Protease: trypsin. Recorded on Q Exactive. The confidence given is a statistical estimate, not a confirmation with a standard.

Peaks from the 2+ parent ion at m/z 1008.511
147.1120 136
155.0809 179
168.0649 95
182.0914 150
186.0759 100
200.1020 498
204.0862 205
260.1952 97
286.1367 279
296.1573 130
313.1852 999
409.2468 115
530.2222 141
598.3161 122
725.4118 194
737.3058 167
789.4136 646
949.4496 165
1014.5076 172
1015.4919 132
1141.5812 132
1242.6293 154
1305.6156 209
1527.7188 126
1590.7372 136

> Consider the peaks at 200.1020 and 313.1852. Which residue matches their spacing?
The observed gap, 113.0832, agrees with the residue mass of leucine or isoleucine (L/I), 113.0841.

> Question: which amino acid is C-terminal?
The residue is lysine (K).

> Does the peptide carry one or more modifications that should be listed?
Yes, the peptide is modified: carbamidomethylation on C11 and oxidation on M14.

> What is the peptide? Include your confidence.
QAIIGDINIEC[Carbamidomethyl]PGM[Oxidation]LDLK
P(correct): 0.99

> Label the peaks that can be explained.
147.1120 (y1) | 155.0809 (internal-PG) | 182.0914 (b2-H2O) | 200.1020 (b2) | 260.1952 (y2) | 286.1367 (internal-IGD) | 296.1573 (b3-NH3) | 313.1852 (b3) | 409.2468 (b4-NH3) | 530.2222 (internal-PGM[Oxidation]LD) | 598.3161 (b6) | 725.4118 (y7-CH4SO) | 789.4136 (y7) | 949.4496 (y8) | 1305.6156 (y11) | 1590.7372 (y14)

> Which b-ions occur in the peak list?
b2, b3 and b6.

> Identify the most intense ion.
That's b3 at m/z 313.1852, in other words the first 3 residues (QAI), charge 1+.

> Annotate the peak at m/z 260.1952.
m/z 260.1952 is identified as y2, representing the last 2 residues (LK), charge 1+.

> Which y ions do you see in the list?
y1, y2, y7, y8, y11 and y14.